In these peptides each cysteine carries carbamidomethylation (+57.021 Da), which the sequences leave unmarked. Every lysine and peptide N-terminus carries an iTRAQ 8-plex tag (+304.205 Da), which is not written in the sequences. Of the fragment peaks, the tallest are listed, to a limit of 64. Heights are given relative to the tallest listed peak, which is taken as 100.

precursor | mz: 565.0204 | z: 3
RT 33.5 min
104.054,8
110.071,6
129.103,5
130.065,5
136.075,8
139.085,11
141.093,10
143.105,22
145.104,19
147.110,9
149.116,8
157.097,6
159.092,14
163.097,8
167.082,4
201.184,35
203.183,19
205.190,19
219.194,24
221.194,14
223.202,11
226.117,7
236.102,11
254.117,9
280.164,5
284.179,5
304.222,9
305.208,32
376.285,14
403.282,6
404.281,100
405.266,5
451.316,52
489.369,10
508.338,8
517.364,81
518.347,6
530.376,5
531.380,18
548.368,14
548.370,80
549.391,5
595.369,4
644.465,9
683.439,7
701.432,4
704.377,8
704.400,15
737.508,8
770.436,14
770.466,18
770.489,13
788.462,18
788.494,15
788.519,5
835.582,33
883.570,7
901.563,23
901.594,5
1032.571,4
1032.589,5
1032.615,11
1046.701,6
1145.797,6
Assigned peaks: 104.054 immonium M; 376.285 a1; 404.281 b1; 451.316 y1; 489.369 a2; 517.364 b2; 548.370 y2; 683.439 b4-H2O; 770.466 b5-H2O; 788.494 b5; 883.570 b6-H2O; 901.563 b6; 1032.615 b7
Interpretation: VLPSSLMLPK, almost certain, 99%
Modified residues: only the fixed ones
Chemical formula: C64[13C]14H137N17[15N]2O19S
Monoisotopic mass: 1692.0469 Da
Precursor error: -4.5 ppm
Explained intensity: 43%
Bonds covered: 7 of 9
From protein: Citramalyl-CoA lyase (CLYBL, A0ABI7WN51)
Protein positions: 219-228
Taxon: Felis catus
Measured neutral mass: 1692.039 Da
Order taken from the database: P3-S5

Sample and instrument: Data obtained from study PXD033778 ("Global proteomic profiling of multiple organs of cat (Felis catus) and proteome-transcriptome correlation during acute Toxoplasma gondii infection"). The sample was obtained from Felis catus. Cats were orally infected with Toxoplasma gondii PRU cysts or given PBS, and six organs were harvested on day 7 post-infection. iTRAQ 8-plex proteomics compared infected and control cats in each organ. Experimental condition: time: 7 days post-infection. Digestion was done with trypsin. Tandem mass spectra were obtained on TripleTOF 5600.